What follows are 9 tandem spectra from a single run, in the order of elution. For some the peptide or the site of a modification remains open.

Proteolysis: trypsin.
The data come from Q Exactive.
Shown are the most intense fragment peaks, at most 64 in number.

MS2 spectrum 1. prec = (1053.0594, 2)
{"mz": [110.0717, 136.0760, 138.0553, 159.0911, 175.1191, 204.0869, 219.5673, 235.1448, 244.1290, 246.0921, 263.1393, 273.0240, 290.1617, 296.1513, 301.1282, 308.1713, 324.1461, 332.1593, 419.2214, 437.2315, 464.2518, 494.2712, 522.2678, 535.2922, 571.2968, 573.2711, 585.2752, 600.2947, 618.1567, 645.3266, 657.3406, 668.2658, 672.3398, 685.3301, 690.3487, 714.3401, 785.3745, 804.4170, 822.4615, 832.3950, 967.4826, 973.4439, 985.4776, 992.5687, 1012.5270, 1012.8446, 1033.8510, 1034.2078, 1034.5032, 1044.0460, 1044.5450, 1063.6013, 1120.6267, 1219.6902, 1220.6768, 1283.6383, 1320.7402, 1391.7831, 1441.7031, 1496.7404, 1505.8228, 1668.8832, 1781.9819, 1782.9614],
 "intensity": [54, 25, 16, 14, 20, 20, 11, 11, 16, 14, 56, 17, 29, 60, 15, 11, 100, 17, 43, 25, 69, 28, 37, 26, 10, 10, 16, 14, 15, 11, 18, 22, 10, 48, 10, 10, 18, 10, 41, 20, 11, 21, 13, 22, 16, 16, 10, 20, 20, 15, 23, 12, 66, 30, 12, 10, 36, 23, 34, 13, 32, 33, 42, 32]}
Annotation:
mz,ion
175.1191,y1 +R
822.4615,y7
992.5687,y9 +GL
1063.6013,y10 +A
1120.6267,y11 +G
1219.6902,y12 +V
1320.7402,y13 +T
1391.7831,y14 +A
1505.8228,y15 +N
1668.8832,y16 +Y
1781.9819,y17 +L
324.1461,b2 +HW
437.2315,b3 +L
600.2947,b4 +Y
714.3401,b5 +N
785.3745,b6 +A
419.2214,b3-H2O
967.4826,b8-H2O
296.1513,a2
1044.0460,precursor-H2O²⁺
1044.5450,precursor-NH3²⁺
110.0717,H immonium
136.0760,Y immonium
159.0911,W immonium
Rank 1: HWLYNATVGAGLPVNHTVR
Estimated probability: 99%
Other contenders: nothing close
Modifications: none; Chemical formula: C96H145N29O25; Mass error: +3.6 ppm; Backbone bonds with an ion: 11 of 18; Residues whose order the peaks leave open: H1-W2, G11-L12, P13-V18

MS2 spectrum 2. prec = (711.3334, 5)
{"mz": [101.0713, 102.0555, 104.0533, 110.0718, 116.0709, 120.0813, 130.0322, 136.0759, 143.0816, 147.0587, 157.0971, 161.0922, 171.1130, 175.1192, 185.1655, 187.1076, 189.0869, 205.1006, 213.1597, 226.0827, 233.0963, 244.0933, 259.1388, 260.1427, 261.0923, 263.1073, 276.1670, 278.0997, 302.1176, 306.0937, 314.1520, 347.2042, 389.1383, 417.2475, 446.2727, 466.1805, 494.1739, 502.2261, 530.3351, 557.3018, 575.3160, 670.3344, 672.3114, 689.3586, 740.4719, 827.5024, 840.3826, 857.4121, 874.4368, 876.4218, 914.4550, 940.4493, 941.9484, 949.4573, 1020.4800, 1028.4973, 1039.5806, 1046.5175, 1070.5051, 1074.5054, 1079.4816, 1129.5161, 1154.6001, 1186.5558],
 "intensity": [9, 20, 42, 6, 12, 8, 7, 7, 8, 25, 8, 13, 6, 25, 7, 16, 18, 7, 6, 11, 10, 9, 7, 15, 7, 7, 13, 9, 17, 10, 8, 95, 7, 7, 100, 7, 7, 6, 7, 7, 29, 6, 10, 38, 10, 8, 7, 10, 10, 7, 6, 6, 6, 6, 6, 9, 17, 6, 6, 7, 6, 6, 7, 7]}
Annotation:
mz,ion
175.1192,y1 +R
276.1670,y2 +T
347.2042,y3 +A
446.2727,y4 +V
575.3160,y5 +E
689.3586,y6 +N
874.4368,y8 +GQ
1046.5175,y10 +TA
914.4550,y17²⁺
1028.4973,y19²⁺ +VE
189.0869,b2 +ST
494.1739,b4 +MC(pam)
259.1388,y2-NH3
557.3018,y5-H2O
857.4121,y8-NH3
302.1176,b3-H2O
161.0922,a2
466.1805,a4
171.1130,int GL
185.1655,int LV-CO
205.1006,int TM-CO
213.1597,int LV
226.0827,int NE-H2O
233.0963,int TM
244.0933,int NE
261.0923,int ME
278.0997,int MC(pam)-CO
306.0937,int MC(pam)
101.0713,Q immonium
102.0555,E immonium
104.0533,M immonium
110.0718,H immonium
Rank 1: STMC(pam)LTMEEMGLVVEAHHHEVATAGQNEVATR
Estimated probability: 90%
Other contenders: nothing close
Modifications: propionamide on C4; Chemical formula: C146H238N44O51S4; Mass error: +1.1 ppm; Backbone bonds with an ion: 12 of 31; Residues whose order the peaks leave open: S1-T2, M3-C4, L5-V13, V14-E15, A16-A22, T23-A24, G25-Q26
Likely interfering peptide: DVTTGDTLC(pam)DPDSPIILER (3+), giving y3 417.2475, y6 740.4719, y7 827.5024, y9 1039.5806, y10 1154.6001

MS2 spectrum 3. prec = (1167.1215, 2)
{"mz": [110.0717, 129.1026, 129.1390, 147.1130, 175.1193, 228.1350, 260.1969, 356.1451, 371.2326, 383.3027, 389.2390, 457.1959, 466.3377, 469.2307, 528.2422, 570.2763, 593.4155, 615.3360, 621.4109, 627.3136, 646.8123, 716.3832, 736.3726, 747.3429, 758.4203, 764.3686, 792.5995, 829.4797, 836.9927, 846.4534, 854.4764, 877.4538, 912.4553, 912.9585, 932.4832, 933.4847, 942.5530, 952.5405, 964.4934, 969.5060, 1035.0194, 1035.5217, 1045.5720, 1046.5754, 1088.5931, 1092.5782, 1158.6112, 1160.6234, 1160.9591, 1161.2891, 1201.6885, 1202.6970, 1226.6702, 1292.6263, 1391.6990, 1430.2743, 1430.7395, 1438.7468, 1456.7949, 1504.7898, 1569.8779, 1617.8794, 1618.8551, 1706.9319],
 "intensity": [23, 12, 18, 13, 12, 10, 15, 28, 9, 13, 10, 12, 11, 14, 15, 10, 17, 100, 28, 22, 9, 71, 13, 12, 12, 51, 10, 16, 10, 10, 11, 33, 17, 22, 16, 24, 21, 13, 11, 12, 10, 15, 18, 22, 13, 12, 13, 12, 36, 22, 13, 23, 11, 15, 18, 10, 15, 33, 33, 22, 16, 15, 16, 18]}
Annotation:
mz,ion
147.1130,y1 +K
260.1969,y2 +L
389.2390,y3 +E
615.3360,y5 +PE
716.3832,y6 +T
942.5530,y8 +LI
1456.7949,y13
1569.8779,y14 +I
1706.9319,y15 +H
528.2422,b5
627.3136,b6 +V
764.3686,b7 +H
877.4538,b8 +I
964.4934,b9 +S
1035.5217,b10 +A
1292.6263,b12 +EQ
646.8123,b12²⁺
1391.6990,b13 +V
1504.7898,b14 +L
1617.8794,b15 +I
129.1026,y1-H2O
371.2326,y3-H2O
747.3429,b7-NH3
736.3726,a7
1158.6112,precursor-NH3²⁺
228.1350,int LN
356.1451,int PEE
457.1959,int TPEE
469.2307,int PEEL
110.0717,H immonium
Rank 1: DALNNVHISAEQVLITPEELK
Estimated probability: 99%
Other contenders: nothing close
Modifications: none; Chemical formula: C102H169N27O35; Mass error: +0.4 ppm; Backbone bonds with an ion: 14 of 20; Residues whose order the peaks leave open: D1-N5, E11-Q12, P17-E18

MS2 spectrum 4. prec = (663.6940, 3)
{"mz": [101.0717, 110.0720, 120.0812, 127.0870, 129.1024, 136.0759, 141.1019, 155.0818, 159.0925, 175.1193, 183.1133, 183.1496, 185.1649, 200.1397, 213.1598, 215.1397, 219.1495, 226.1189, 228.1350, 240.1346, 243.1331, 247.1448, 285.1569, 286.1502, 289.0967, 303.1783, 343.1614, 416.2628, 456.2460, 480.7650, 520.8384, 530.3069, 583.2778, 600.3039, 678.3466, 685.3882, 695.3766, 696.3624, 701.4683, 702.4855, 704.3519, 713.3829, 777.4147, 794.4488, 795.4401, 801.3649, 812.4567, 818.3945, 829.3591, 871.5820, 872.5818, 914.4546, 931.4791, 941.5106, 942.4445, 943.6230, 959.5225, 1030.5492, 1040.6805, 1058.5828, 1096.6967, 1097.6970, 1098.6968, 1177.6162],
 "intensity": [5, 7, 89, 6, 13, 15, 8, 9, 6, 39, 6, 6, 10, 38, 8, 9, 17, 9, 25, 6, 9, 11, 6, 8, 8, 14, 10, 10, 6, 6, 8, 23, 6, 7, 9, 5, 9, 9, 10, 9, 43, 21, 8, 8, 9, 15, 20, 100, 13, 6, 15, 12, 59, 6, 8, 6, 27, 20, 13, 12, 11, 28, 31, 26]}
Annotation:
mz,ion
175.1193,y1 +R
303.1783,y2 +Q
416.2628,y3 +L
530.3069,y4 +N
704.3519,y5 +C(pam)
818.3945,y6 +N
931.4791,y7 +I
1030.5492,y8 +V
1177.6162,y9 +F
600.3039,b5
713.3829,b6 +L
812.4567,b7 +V
959.5225,b8 +F
1058.5828,b9 +V
286.1502,y2-NH3
801.3649,y6-NH3
914.4546,y7-NH3
240.1346,b2-H2O
583.2778,b5-NH3
696.3624,b6-NH3
794.4488,b7-H2O
941.5106,b8-H2O
685.3882,a6
185.1649,int LV-CO
200.1397,int NL-CO
213.1598,int LV
219.1495,int VF-CO
228.1350,int NL
247.1448,int VF
289.0967,int NC(pam)
343.1614,int LDN
456.2460,int LDNL
101.0717,Q immonium
120.0812,F immonium
Rank 1: EKLDNLVFVINC(pam)NLQR
Estimated probability: 98%
Other contenders: nothing close
Modifications: propionamide on C12; Chemical formula: C87H145N25O26S; Mass error: +4.4 ppm; Backbone bonds with an ion: 11 of 15; Residues whose order the peaks leave open: E1-N5

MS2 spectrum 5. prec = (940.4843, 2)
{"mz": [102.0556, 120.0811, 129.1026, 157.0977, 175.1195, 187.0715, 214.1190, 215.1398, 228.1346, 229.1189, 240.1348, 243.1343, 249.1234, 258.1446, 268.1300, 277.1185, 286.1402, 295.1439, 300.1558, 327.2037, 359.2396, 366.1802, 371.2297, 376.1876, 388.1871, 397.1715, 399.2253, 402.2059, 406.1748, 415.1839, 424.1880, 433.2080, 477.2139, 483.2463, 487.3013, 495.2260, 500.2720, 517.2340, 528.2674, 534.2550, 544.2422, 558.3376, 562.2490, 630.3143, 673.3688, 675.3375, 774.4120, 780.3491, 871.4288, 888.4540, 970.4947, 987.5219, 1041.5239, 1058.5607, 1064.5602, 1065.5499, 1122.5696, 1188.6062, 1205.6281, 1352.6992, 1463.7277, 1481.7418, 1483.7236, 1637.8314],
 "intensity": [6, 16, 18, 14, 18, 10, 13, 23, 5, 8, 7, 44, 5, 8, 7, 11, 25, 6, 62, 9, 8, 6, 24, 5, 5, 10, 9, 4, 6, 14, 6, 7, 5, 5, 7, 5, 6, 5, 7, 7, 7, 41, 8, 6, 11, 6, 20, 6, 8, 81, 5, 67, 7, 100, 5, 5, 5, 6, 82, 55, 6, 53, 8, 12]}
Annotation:
mz,ion
175.1195,y1 +R
359.2396,y3 +AL
487.3013,y4 +Q
558.3376,y5 +A
673.3688,y6 +D
774.4120,y7 +T
888.4540,y8 +N
987.5219,y9 +V
1058.5607,y10 +A
1205.6281,y11 +F
1352.6992,y12 +F
1481.7418,y13 +E
1637.8314,y15 +GV
243.1343,b2 +IE
300.1558,b3 +G
399.2253,b4 +V
528.2674,b5 +E
675.3375,b6 +F
871.4288,y8-NH3
970.4947,y9-NH3
1188.6062,y11-NH3
1463.7277,y13-H2O
215.1398,a2
371.2297,a4
500.2720,a5
129.1026,int GV-CO
157.0977,int GV
187.0715,int EG
214.1190,int VN
229.1189,int VE
249.1234,int EF-CO
268.1300,int EGV-H2O
277.1185,int EF
286.1402,int EGV
295.1439,int FF
366.1802,int FFA
376.1876,int VEF
406.1748,int EFF-H2O
415.1839,int EGVE
424.1880,int EFF
433.2080,int GVEF
495.2260,int EFFA
102.0556,E immonium
120.0811,F immonium
Rank 1: IEGVEFFAVNTDAQALR
Estimated probability: 99%
Other contenders: nothing close
Modifications: none; Chemical formula: C84H130N22O27; Mass error: +3.4 ppm; Backbone bonds with an ion: 14 of 16; Residues whose order the peaks leave open: I1-E2, A15-L16

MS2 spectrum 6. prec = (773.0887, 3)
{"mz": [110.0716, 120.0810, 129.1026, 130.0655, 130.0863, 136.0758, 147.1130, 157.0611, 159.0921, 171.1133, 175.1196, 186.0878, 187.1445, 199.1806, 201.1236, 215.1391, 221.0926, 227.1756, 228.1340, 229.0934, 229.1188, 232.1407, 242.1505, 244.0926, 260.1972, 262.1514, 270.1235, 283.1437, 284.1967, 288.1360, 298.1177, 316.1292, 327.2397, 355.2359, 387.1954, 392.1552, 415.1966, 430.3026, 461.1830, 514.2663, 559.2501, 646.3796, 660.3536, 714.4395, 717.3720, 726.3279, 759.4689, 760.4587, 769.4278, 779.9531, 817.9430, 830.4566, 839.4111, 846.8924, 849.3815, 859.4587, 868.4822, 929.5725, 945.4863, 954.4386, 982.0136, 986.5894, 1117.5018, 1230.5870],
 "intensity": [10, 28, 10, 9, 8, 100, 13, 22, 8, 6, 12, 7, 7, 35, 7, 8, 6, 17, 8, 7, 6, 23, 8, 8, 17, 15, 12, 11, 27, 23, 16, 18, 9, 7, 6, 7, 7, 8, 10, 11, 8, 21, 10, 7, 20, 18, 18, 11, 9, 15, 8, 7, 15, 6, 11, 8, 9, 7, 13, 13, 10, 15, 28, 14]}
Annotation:
mz,ion
147.1130,y1 +K
260.1972,y2 +L
430.3026,y4 +AV
646.3796,y6 +TD
759.4689,y7 +L
929.5725,y9 +GL
986.5894,y10 +G
982.0136,y19²⁺
227.1756,b2 +LI
284.1967,b3 +G
355.2359,b4 +A
769.4278,b8
129.1026,y1-H2O
130.0863,y1-NH3
199.1806,a2
327.2397,a4
228.1340,int GGL
242.1505,int IGA
415.1966,int PPGY
514.2663,int PPGYV
136.0758,Y immonium
Rank 1: LIGAPPGYVGYDQGGLLTDAVLK
Estimated probability: 50%
Other contenders: LIGAPPGYVGYDQGGLLTDAVIK, probability 50%
The I/L forms fit the peaks equally well.
Likely interfering peptide: EWYFANNYIYDLGHNADGR (3+), giving y1 175.1196, y2 232.1407, b2 316.1292, y7 726.3279, y8 839.4111, y9 954.4386, y10 1117.5018, y11 1230.5870

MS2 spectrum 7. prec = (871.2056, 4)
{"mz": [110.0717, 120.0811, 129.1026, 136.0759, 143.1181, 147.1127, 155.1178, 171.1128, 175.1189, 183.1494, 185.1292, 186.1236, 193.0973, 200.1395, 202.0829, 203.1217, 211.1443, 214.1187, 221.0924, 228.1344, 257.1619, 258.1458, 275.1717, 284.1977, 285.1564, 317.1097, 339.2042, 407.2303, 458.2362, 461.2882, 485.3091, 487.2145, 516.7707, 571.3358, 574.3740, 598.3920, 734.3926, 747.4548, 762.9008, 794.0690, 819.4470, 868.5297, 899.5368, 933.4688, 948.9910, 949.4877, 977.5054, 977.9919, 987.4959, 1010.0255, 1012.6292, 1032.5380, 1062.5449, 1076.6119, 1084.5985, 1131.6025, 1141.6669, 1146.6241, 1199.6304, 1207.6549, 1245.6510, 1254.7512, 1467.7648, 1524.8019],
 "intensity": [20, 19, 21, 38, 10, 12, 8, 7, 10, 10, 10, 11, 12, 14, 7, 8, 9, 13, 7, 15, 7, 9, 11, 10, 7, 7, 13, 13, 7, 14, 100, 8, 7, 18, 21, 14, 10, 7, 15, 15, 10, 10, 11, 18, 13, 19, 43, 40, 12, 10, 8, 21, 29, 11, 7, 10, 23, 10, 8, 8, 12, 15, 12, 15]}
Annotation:
mz,ion
147.1127,y1 +K
407.2303,y3 +PY
747.4548,y6 +ALR
1076.6119,y9 +VTE
1207.6549,y10 +M
1467.7648,y12 +PY
734.3926,y12²⁺
1524.8019,y13 +G
762.9008,y13²⁺
819.4470,y14²⁺ +L
948.9910,y17²⁺ +GSD
977.5054,y18²⁺ +G
1062.5449,y20²⁺ +GI
221.0924,b2 +GY
933.4688,b9
1032.5380,b10 +V
516.7707,b10²⁺
1131.6025,b11 +V
1245.6510,b12 +N
129.1026,y1-H2O
458.2362,b9-H2O²⁺
193.0973,a2
202.0829,int GGS
228.1344,int GIG
284.1977,int IGI
285.1564,int NIG
317.1097,int GGSD
136.0759,Y immonium
949.4877,y17²⁺ M+1
Rank 1: GYTGKPITDVVNIGIGGSDLGPYMVTEALRPYK
Estimated probability: 99%
Other contenders: nothing close
Modifications: none; Chemical formula: C157H249N39O48S; Mass error: -0.9 ppm; Backbone bonds with an ion: 16 of 32; Residues whose order the peaks leave open: G1-Y2, T3-D9, G14-I15, G17-D19, P22-Y23, V25-E27, A28-R30, P31-Y32

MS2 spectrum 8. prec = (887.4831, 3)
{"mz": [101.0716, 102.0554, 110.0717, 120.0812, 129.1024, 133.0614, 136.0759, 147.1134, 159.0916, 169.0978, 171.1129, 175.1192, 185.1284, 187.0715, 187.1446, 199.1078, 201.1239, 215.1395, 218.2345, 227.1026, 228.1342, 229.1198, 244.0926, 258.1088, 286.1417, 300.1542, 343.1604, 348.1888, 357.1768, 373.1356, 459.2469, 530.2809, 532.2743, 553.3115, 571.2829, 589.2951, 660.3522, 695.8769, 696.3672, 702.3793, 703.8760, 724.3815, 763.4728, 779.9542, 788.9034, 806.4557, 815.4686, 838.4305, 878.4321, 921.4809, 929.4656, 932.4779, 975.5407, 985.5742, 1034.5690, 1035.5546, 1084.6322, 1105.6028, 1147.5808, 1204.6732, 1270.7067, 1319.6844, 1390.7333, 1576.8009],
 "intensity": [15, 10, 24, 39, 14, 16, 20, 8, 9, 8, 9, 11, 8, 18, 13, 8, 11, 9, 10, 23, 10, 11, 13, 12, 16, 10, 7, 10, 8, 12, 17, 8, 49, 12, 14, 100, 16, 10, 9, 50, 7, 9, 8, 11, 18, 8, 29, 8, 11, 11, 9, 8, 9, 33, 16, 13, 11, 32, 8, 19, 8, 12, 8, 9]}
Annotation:
mz,ion
147.1134,y1 +K
348.1888,y4 +GSG
532.2743,y6 +PS
589.2951,y7 +G
702.3793,y8 +I
815.4686,y9 +I
985.5742,y11 +VA
1084.6322,y12 +V
1270.7067,y14 +GE
806.4557,b8
921.4809,b9 +D
1034.5690,b10 +L
1105.6028,b11 +A
553.3115,b11²⁺
1204.6732,b12 +V
660.3522,b13²⁺ +D
1390.7333,b14 +A
695.8769,b14²⁺
724.3815,b15²⁺ +G
1576.8009,b16 +E
788.9034,b16²⁺
838.4305,b17²⁺ +V
129.1024,y1-H2O
571.2829,y7-H2O
975.5407,y21-H2O²⁺
171.1129,int GI
185.1284,int LA
187.0715,int DA
201.1239,int TV
229.1198,int ID
244.0926,int DAG
258.1088,int AGE
286.1417,int GID
300.1542,int DLA
343.1604,int VDAG
357.1768,int AVDA
373.1356,int DAGE
101.0716,Q immonium
102.0554,E immonium
110.0717,H immonium
Rank 1: GQTVLHGIDLAVDAGEVVAIIGPSGSGK
Estimated probability: 99%
Other contenders: nothing close
Modifications: none; Chemical formula: C116H194N32O39; Mass error: +3.5 ppm; Backbone bonds with an ion: 16 of 27; Residues whose order the peaks leave open: G1-I8, V18-A19, P23-S24, G25-G27

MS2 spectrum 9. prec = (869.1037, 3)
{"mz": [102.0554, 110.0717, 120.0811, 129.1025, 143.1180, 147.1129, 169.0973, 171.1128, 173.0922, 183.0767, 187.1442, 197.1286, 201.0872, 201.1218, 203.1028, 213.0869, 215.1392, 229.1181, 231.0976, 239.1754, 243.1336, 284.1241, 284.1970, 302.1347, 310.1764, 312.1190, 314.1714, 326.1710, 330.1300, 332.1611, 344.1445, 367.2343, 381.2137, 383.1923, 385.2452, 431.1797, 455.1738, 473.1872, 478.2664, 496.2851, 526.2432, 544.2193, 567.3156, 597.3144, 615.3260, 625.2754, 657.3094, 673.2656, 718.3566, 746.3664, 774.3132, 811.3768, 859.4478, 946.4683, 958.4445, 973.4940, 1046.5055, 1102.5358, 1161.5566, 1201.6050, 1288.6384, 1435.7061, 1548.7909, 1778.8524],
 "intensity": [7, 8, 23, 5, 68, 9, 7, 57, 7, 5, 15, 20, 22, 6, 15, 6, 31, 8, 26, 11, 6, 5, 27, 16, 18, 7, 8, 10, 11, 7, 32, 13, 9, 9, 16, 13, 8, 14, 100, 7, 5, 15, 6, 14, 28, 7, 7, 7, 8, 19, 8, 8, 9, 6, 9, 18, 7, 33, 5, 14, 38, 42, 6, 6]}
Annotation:
mz,ion
147.1129,y1 +K
310.1764,y2 +Y
381.2137,y3 +A
478.2664,y4 +P
615.3260,y5 +H
746.3664,y6 +M
859.4478,y7 +L
973.4940,y8 +N
1102.5358,y9 +E
1201.6050,y10 +V
1288.6384,y11 +S
1435.7061,y12 +F
718.3566,y12²⁺
1548.7909,y13 +I
1778.8524,y15 +DD
946.4683,y16²⁺ +L
1046.5055,y18²⁺ +AE
1161.5566,y20²⁺ +TE
171.1128,b2 +GL
284.1970,b3 +L
385.2452,b4 +T
129.1025,y1-H2O
367.2343,b4-H2O
567.3156,b6-H2O
143.1180,a2
169.0973,int PA
173.0922,int EA-CO
183.0767,int EA-H2O
187.1442,int LT-CO
197.1286,int LT-H2O
201.0872,int EA
201.1218,int LD-CO
203.1028,int TE-CO
213.0869,int TE-H2O
215.1392,int LT
229.1181,int LD
231.0976,int TE
243.1336,int EL
284.1241,int TEA-H2O
302.1347,int TEA
312.1190,int EAE-H2O
314.1714,int AEL
330.1300,int EAE
332.1611,int PAY
344.1445,int LDD
431.1797,int TEAE
473.1872,int ELDD
102.0554,E immonium
110.0717,H immonium
120.0811,F immonium
Rank 1: GLLTEAELDDIFSVENLMHPAYK
Estimated probability: 99%
Other contenders: nothing close
Modifications: none; Chemical formula: C117H181N27O38S; Mass error: +4.3 ppm; Backbone bonds with an ion: 19 of 22; Residues whose order the peaks leave open: G1-L2, A6-E7